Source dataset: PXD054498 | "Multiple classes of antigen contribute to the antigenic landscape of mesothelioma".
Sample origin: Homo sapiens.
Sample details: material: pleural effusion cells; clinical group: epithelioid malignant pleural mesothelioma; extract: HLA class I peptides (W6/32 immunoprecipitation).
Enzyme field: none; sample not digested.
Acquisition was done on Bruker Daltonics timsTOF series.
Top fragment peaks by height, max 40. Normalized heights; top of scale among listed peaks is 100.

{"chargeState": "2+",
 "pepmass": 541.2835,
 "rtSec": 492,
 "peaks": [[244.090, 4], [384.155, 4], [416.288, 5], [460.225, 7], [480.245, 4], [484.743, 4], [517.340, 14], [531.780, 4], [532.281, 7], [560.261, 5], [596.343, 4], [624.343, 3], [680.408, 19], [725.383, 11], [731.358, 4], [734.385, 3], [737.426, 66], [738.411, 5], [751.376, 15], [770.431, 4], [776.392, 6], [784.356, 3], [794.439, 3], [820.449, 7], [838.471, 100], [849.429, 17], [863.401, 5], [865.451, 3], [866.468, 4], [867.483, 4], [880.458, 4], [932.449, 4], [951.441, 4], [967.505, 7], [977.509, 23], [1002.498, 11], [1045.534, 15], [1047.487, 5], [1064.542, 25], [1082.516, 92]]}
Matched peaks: 244.090 -> b(2)+, 384.155 -> b(4)-H2O+, 416.288 -> y(3)+, 517.340 -> y(4)+, 532.281 -> parent-H2O++, 680.408 -> y(5)+, 737.426 -> y(6)+, 820.449 -> y(7)-H2O+, 838.471 -> y(7)+, 932.449 -> b(8)-H2O+, 967.505 -> y(8)+
Matches:
  NETGYTKRL (0.99)
PTMs: none; Calculated monoisotopic mass: 1080.5564 Da; Mass error: -3.6 ppm; Share of listed intensity explained: 44%; Cleavages seen: 6 of 8; Species: Homo sapiens; Precursor neutral mass: 1080.552 Da; Order not fixed by the main ion series: K7-L9